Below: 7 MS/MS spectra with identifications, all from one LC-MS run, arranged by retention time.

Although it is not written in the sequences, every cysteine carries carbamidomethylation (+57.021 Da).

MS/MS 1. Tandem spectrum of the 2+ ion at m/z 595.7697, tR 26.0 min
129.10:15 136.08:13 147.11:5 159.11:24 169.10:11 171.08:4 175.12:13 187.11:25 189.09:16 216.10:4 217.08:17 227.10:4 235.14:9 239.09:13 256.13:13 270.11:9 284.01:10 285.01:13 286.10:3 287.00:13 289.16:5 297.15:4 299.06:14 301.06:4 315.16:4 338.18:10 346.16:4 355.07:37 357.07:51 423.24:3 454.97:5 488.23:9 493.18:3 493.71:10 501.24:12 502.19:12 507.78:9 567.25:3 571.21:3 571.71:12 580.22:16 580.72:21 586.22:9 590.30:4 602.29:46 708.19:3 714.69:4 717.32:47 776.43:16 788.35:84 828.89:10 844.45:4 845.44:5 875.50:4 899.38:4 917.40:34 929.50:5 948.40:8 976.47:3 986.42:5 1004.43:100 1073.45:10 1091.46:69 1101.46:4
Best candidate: VSSEADTYYR - confident
Share of listed intensity explained: 58%
Precursor neutral mass: 1189.525 Da
Peaks accounted for: 136.08: imm(Y) | 159.11: a2 | 169.10: b2-H2O | 175.12: y1 | 187.11: b2 | 189.09: int. SE-CO | 217.08: int. SE | 256.13: b3-H2O | 338.18: y2 | 493.71: y8-H2O²⁺ | 501.24: y3 | 602.29: y4 | 717.32: y5 | 788.35: y6 | 899.38: y7-H2O | 917.40: y7 | 986.42: y8-H2O | 1004.43: y8 | 1073.45: y9-H2O | 1091.46: y9

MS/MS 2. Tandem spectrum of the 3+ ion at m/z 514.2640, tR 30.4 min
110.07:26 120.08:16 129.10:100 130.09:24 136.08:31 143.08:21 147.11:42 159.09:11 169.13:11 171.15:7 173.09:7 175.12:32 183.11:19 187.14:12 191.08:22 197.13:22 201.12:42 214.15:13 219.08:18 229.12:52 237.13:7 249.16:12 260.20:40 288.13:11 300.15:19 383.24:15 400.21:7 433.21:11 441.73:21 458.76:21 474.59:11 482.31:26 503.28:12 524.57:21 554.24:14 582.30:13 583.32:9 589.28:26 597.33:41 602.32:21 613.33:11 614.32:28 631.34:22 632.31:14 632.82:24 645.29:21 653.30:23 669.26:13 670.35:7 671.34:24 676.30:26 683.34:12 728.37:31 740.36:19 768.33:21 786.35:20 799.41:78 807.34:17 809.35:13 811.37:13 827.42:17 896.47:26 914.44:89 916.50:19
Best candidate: (ac)-ESVRIDAMDVHVK - confident
Share of listed intensity explained: 34%
Source protein: Prolow-density lipoprotein receptor-related protein 1 (LRP1, Q07954)
Precursor neutral mass: 1539.770 Da
Peaks accounted for: 110.07: imm(H) | 129.10: y1-H2O | 130.09: y1-NH3 | 147.11: y1 | 300.15: int. IDA | 383.24: y3 | 400.21: y7²⁺ | 482.31: y4 | 583.32: y10-H2O²⁺ | 597.33: y5 | 728.37: y6 | 799.41: y7 | 914.44: y8

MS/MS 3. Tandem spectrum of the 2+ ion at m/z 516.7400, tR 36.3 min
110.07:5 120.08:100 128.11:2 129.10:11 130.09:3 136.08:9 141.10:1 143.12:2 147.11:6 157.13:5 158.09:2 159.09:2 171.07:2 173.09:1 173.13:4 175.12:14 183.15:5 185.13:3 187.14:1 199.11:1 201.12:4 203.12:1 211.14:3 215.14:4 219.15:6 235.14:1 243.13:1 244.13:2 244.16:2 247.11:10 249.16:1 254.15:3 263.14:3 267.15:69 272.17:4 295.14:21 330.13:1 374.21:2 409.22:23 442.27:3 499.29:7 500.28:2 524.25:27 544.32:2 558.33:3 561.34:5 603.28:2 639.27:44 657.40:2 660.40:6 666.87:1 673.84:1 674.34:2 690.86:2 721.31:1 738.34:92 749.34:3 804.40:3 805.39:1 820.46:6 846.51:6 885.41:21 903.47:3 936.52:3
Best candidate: FFVDDYAR - confident
Share of listed intensity explained: 72%
Source protein: UDP-glucose:glycoprotein glucosyltransferase 1 (UGGT1, Q9NYU2)
Precursor neutral mass: 1031.465 Da
Peaks accounted for: 120.08: imm(F) | 136.08: imm(Y) | 158.09: y1-NH3 | 175.12: y1 | 267.15: a2 | 295.14: b2 | 330.13: int. VDD | 409.22: y3 | 524.25: y4 | 639.27: y5 | 721.31: y6-NH3 | 738.34: y6 | 885.41: y7

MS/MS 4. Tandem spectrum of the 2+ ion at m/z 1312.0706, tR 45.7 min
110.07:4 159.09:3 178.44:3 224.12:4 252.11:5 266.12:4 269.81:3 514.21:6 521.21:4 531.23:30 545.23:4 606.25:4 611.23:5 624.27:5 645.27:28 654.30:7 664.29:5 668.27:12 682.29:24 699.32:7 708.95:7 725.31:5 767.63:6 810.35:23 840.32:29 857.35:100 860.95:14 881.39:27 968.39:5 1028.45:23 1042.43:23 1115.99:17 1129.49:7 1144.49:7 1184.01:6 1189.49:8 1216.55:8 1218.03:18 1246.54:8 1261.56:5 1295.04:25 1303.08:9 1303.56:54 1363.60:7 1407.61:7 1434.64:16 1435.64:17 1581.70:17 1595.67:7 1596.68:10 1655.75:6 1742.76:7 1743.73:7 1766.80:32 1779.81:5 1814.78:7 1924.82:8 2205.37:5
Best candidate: WATGEHQAFTSFAFGQPDNHGFGN - confident
Share of listed intensity explained: 75%
Precursor neutral mass: 2622.127 Da
Peaks accounted for: 110.07: imm(H) | 159.09: imm(W) | 252.11: int. NH | 266.12: int. HQ | 514.21: y5-NH3 | 521.21: int. PDNHG | 531.23: y5 | 545.23: b5 | 645.27: y6 | 654.30: a6 | 664.29: b6-H2O | 682.29: b6 | 810.35: b7 | 840.32: y8-NH3 | 857.35: y8 | 881.39: b8 | 968.39: y9-NH3 | 1028.45: b9 | 1042.43: y10 | 1129.49: b10 | 1189.49: y11 | 1216.55: b11 | 1303.08: precursor-H2O²⁺ | 1303.56: precursor-NH3²⁺ | 1363.60: b12 | 1407.61: y13 | 1434.64: b13 | 1435.64: b13 iso1 | 1581.70: b14 | 1595.67: y15 | 1596.68: y15 iso1 | 1742.76: y16 | 1766.80: b16 | 1924.82: y18-NH3

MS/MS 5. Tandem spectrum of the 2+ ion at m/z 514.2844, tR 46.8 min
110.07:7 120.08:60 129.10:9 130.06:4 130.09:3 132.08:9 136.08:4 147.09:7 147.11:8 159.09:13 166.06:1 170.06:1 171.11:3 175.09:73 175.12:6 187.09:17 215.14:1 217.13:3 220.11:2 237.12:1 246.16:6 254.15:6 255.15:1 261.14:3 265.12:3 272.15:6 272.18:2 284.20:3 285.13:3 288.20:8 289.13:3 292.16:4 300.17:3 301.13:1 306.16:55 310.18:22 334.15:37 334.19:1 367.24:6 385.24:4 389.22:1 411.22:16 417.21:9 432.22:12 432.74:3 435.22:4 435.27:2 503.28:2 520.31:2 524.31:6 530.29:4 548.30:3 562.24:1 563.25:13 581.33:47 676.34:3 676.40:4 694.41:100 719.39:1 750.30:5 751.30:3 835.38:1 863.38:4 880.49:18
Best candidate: FWIGLTYK - confident
Share of listed intensity explained: 64%
Precursor neutral mass: 1026.554 Da
Peaks accounted for: 120.08: imm(F) | 129.10: y1-H2O | 130.09: y1-NH3 | 136.08: imm(Y) | 147.11: y1 | 159.09: imm(W) | 171.11: int. IG | 215.14: int. LT | 237.12: int. TY-CO | 265.12: int. TY | 284.20: int. IGL | 292.16: y2-H2O | 300.17: int. WI | 306.16: a2 | 310.18: y2 | 334.15: b2 | 385.24: int. IGLT | 411.22: y3 | 435.22: int. GLTY | 524.31: y4 | 581.33: y5 | 676.40: y6-H2O | 694.41: y6 | 880.49: y7

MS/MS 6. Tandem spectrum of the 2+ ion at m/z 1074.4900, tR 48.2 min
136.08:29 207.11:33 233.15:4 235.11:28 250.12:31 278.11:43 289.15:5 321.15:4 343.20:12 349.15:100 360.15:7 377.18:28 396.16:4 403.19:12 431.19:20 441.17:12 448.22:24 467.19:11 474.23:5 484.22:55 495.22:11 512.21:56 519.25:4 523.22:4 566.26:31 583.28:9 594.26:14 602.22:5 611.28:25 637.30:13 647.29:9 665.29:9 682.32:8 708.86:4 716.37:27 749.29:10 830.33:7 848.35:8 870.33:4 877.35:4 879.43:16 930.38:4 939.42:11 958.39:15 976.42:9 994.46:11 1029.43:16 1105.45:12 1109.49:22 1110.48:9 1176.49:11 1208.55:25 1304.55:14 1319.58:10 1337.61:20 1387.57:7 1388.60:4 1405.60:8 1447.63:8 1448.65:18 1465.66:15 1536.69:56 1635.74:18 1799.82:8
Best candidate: AYNYVAQEVDDYHAFQTL at M+1 - fairly confident
Share of listed intensity explained: 72%
Source protein: UDP-glucose:glycoprotein glucosyltransferase 1 (UGGT1, Q9NYU2)
Precursor neutral mass: 2146.965 Da (M+1 peak)
Peaks accounted for: 136.08: imm(Y) | 207.11: a2 | 233.15: y2 | 235.11: b2 | 250.12: int. YN-CO | 278.11: int. YN | 321.15: a3 | 343.20: y3-H2O | 349.15: b3 | 377.18: int. NYV | 441.17: int. YNY | 448.22: int. NYVA | 484.22: a4 | 512.21: b4 | 594.26: b5-NH3 | 611.28: b5 | 665.29: b6-NH3 | 682.32: b6 | 716.37: y6 | 879.43: y7 | 939.42: b8 | 994.46: y8 | 1109.49: y9 | 1208.55: y10 | 1319.58: y11-H2O | 1337.61: y11 | 1447.63: y12-H2O | 1448.65: y12-NH3 | 1465.66: y12 | 1536.69: y13 | 1635.74: y14

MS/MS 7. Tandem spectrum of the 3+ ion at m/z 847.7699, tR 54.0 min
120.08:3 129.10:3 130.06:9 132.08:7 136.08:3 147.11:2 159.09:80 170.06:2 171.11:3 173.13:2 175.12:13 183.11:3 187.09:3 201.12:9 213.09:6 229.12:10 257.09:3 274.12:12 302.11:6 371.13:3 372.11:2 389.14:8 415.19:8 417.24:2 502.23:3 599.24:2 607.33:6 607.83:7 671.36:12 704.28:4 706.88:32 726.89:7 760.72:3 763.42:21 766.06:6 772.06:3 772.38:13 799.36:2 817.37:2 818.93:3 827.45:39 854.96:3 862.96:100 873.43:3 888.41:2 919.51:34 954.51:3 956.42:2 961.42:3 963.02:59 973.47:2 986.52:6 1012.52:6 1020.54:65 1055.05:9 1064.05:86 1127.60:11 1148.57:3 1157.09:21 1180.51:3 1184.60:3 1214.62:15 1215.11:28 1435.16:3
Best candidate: LDWSDSLAQLAQARAALCGIPTPS - fairly confident
Share of listed intensity explained: 78%
Precursor neutral mass: 2540.288 Da
Peaks accounted for: 159.09: imm(W) | 171.11: int. GI | 201.12: a2 | 229.12: b2 | 274.12: int. WS | 415.19: b3 | 502.23: b4 | 599.24: b5-H2O | 607.33: y12²⁺ | 607.83: y12²⁺ iso1 | 671.36: y13²⁺ | 704.28: b6 | 706.88: y14²⁺ | 763.42: y15²⁺ | 799.36: b7-H2O | 817.37: b7 | 818.93: y16-NH3²⁺ | 827.45: y16²⁺ | 862.96: y17²⁺ | 888.41: b8 | 919.51: y18²⁺ | 954.51: y19-NH3²⁺ | 963.02: y19²⁺ | 1020.54: y20²⁺ | 1055.05: y21-H2O²⁺ | 1064.05: y21²⁺ | 1148.57: y22-NH3²⁺ | 1157.09: y22²⁺ | 1214.62: y23²⁺

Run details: Species sampled: Homo sapiens. The spectra were recorded with HCD fragmentation.